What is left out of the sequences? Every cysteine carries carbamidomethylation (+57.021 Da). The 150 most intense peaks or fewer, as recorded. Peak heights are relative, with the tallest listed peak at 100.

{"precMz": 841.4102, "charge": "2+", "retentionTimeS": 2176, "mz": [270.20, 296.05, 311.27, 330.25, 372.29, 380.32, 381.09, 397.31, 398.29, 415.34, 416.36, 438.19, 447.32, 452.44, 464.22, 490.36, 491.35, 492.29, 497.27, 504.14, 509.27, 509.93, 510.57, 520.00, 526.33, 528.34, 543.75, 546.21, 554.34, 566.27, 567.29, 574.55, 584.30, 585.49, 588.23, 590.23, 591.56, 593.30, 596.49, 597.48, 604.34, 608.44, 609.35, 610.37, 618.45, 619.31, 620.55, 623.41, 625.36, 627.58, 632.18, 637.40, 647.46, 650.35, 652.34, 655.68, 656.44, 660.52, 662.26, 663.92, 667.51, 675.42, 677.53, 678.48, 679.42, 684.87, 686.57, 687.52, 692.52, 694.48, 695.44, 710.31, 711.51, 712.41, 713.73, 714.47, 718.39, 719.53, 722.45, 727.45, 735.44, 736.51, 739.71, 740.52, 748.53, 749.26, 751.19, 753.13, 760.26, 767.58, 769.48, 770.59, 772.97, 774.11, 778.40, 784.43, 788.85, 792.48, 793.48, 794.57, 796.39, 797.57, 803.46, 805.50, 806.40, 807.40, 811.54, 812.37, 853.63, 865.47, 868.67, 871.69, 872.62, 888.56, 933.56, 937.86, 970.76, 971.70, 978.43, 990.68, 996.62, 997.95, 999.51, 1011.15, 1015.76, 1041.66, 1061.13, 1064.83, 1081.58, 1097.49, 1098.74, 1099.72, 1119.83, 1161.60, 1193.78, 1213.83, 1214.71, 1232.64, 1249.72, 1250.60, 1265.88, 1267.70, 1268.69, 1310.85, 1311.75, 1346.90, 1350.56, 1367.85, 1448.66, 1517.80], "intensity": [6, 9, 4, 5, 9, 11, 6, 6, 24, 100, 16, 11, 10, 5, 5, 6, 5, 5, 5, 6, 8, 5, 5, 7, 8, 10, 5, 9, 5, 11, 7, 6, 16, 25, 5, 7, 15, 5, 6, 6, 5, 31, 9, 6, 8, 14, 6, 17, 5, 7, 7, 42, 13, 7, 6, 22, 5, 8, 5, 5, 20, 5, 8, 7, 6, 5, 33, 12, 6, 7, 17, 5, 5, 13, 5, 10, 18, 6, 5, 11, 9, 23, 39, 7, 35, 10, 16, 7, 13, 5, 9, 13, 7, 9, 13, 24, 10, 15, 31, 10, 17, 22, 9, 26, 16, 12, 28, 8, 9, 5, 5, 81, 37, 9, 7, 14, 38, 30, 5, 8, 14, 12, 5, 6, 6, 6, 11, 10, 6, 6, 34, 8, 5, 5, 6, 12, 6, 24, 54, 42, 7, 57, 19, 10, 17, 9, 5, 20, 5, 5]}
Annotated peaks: y4 = 415.34, y5 = 528.34, y6 = 585.49, y7 = 686.57, y9 = 871.69, y10 = 970.76, y11 = 1041.66, y12 = 1098.74, y13 = 1213.83, y14 = 1310.85, y15 = 1367.85, y16 2+ = 748.53, b4 = 372.29, b6 = 584.30, b8 = 712.41, b9 = 811.54, b10 = 868.67, b11 = 996.62, b14 = 1267.70, y8-NH3 = 797.57, y9-H2O = 853.63, y16-H2O 2+ = 739.71, b5-NH3 = 452.44, b6-H2O = 566.27, b7-H2O = 623.41, b8-H2O = 694.48, b8-NH3 = 695.44, b9-H2O = 793.48, b14-H2O = 1249.72, b17-H2O = 1517.80, y4 M+1 = 416.36, y7 M+1 = 687.52, b9-H2O M+1 = 794.57, b9 M+1 = 812.37, y9 M+1 = 872.62, y10 M+1 = 971.70, y12 M+1 = 1099.72, y13 M+1 = 1214.71, b14-H2O M+1 = 1250.60, b14 M+1 = 1268.69
Peptide call: GEQGPDGAVGQTGLPGNK
Confidence: 99%
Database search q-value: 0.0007
Protein match: Viking, isoform A (vkg, Q9VMV5)
Position in protein: 850-867
Taxon: Drosophila melanogaster

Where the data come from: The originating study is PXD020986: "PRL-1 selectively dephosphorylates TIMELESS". The specimen is from Drosophila melanogaster. Experimental condition: strain: S2; material: cells, immunoprecipitated gel band. The digest was prepared with trypsin. Data were collected with CID fragmentation on LTQ Orbitrap Elite. Low-resolution MS/MS; allow 0.5 m/z on fragment masses.